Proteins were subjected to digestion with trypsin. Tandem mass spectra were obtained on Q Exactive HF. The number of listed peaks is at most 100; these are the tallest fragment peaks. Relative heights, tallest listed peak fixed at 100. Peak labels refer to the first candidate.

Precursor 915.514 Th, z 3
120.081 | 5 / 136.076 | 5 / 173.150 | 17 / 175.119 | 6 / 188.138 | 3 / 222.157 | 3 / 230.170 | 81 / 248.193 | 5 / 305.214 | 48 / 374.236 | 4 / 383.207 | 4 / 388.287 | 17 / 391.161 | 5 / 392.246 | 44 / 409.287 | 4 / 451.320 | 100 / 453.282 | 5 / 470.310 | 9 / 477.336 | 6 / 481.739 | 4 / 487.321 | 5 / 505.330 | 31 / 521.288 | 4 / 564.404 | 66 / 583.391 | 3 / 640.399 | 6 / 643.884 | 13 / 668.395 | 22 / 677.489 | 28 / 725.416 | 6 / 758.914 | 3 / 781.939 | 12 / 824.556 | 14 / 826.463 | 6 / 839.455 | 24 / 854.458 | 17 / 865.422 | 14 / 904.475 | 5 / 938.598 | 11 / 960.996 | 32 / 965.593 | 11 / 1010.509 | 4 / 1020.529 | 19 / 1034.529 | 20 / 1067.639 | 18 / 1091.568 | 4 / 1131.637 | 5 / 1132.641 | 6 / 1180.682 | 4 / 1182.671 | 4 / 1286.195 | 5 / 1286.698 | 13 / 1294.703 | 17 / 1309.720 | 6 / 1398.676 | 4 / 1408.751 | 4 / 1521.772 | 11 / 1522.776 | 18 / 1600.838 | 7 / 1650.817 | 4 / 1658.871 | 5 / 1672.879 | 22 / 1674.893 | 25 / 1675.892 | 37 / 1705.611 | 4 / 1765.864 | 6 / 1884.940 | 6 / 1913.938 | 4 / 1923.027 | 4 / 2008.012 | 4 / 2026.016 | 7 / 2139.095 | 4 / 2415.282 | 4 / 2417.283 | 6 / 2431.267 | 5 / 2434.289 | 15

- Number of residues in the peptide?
  Residues: 15.

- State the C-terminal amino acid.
  K, that is, lysine.

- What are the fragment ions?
  y1: 451.320
y2: 564.404
y3: 677.489
y4: 824.556
y5: 938.598
y6: 1067.639
y7: 1182.671
b1: 392.246
b2: 505.330
b3: 668.395
b4: 725.416
b5: 854.458
b6²⁺: 643.884
b8²⁺: 781.939
b9²⁺: 839.455
b11²⁺: 960.996
b12²⁺: 1034.529
b2-H2O: 487.321
a2: 477.336
a3: 640.399
a5: 826.463
ENF internal: 391.161
imm. F: 120.081
imm. Y: 136.076
whole tag: 305.214

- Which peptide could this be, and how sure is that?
  (tmtpro)-SIYGEK(tmtpro)FEDENFILK(tmtpro), 99%

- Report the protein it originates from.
  Peptidyl-prolyl cis-trans isomerase A (Ppia, P17742), residues 77 to 91.

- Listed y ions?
  y1, y2, y3, y4, y5, y6 and y7.

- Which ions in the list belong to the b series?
  b1, b2, b3, b4, b5, b6, b8, b9, b11 and b12.

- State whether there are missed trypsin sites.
  The enzyme failed to cut after K6, giving a count of 1.